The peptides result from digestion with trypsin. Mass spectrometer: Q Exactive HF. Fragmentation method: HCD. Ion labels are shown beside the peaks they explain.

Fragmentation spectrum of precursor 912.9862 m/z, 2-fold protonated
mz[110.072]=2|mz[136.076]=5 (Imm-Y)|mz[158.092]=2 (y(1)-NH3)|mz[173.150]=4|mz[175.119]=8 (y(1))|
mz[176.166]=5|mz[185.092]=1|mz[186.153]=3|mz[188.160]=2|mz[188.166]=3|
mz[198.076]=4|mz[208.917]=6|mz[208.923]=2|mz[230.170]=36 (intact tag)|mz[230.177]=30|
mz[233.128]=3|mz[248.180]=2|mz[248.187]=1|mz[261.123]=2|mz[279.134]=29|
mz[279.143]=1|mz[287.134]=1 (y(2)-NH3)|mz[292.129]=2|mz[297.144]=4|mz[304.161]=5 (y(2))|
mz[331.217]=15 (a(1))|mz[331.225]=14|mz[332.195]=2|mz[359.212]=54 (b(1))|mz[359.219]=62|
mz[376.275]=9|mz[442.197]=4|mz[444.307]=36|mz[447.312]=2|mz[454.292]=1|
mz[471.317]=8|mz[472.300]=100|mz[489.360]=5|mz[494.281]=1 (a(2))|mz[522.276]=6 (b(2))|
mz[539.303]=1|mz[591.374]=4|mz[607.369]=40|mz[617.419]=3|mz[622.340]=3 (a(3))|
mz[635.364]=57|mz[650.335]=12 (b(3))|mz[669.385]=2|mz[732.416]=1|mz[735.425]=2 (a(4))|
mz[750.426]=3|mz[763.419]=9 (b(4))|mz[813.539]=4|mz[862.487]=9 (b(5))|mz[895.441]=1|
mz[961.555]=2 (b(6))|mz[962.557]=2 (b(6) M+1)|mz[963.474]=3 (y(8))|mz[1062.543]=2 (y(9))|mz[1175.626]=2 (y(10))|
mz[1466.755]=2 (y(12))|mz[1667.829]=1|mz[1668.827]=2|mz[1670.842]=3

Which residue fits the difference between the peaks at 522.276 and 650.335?
The residue matching the gap of 128.059 is glutamine (Q), residue mass 128.059.

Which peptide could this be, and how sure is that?
[TMT6plex]-EYQLVVQTTTEER (firm)